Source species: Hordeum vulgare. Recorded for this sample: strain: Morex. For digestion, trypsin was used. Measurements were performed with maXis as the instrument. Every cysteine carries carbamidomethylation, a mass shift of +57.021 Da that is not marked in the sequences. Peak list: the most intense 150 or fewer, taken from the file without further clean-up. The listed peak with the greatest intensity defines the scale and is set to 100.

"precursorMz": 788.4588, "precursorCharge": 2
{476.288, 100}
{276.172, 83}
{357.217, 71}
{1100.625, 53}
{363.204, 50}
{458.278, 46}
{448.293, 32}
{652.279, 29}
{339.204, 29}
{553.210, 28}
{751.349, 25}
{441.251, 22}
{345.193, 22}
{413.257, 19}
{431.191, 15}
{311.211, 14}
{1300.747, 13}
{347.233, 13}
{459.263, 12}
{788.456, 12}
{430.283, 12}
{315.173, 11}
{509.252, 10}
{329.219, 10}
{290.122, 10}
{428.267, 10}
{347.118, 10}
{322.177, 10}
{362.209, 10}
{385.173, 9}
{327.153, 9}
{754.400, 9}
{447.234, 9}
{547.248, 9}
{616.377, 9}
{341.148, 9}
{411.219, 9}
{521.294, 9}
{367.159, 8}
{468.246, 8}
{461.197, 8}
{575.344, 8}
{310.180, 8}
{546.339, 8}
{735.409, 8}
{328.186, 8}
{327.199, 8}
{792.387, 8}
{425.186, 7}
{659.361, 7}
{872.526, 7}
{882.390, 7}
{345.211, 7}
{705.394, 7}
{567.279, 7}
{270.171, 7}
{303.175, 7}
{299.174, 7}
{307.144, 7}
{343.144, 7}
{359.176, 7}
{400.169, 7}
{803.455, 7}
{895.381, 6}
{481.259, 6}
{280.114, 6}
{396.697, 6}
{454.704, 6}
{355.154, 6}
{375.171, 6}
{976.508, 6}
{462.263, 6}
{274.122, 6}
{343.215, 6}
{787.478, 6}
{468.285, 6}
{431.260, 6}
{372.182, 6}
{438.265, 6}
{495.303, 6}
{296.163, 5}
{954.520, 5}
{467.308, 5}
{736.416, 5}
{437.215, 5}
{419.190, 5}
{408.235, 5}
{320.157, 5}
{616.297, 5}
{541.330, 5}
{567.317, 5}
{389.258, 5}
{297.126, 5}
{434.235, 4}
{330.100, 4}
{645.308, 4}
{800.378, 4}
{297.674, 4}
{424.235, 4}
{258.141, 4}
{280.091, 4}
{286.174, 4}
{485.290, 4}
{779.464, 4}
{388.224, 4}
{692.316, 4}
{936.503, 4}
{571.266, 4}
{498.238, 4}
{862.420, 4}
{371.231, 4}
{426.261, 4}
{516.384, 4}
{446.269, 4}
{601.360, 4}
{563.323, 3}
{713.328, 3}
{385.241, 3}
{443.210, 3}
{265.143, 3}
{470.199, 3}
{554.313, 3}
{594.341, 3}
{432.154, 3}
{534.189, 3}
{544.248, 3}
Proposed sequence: FKSIPSIVELDSLK
Chance of being right: 99%
Formula: C73H122N16O22
Precursor mass error: +7.0 ppm
Cleavages seen: 8 of 13
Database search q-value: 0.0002
Order taken from the database: F1-K2, P5-I7, S12-K14
Ions assigned: 476.288 b4, 276.172 b2, 1100.625 y10, 363.204 b3, 458.278 b4-H2O, 448.293 a4, 345.193 b3-H2O, 1300.747 y12, 347.233 y3, 459.263 b4-NH3, 788.456 parent 2+, 329.219 y3-H2O, 575.344 y5, 872.526 b8, 803.455 y7, 462.263 y4